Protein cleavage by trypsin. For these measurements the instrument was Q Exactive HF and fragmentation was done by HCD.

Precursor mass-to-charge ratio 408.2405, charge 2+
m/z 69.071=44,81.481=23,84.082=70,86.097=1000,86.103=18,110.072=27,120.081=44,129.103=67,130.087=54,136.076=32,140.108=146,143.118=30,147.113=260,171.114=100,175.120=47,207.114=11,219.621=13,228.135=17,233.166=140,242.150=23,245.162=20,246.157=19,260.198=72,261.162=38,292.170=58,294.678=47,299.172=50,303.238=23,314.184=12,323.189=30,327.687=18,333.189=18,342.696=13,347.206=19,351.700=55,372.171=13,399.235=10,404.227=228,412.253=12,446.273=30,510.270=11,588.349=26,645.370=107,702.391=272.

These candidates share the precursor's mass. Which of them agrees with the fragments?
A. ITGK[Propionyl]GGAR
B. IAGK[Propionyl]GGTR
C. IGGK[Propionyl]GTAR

Choice C, IGGK[Propionyl]GTAR.

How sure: 90%
Peak assignments: L/I immonium at 86.10 | a2 at 143.12 | b2 at 171.11 | y1 at 175.12 | b3 at 228.14 | internal GK[Propionyl] at 242.15 | y2 at 246.16 | y5^2 at 294.68 | internal GGK[Propionyl] at 299.17 | y6-H2O^2 at 314.18 | y6^2 at 323.19 | y7-H2O^2 at 342.70 | y3 at 347.21 | y7^2 at 351.70 | precursor-H2O^2 at 399.24 | y4 at 404.23 | b4 at 412.25 | y5 at 588.35 | y6 at 645.37 | y7 at 702.39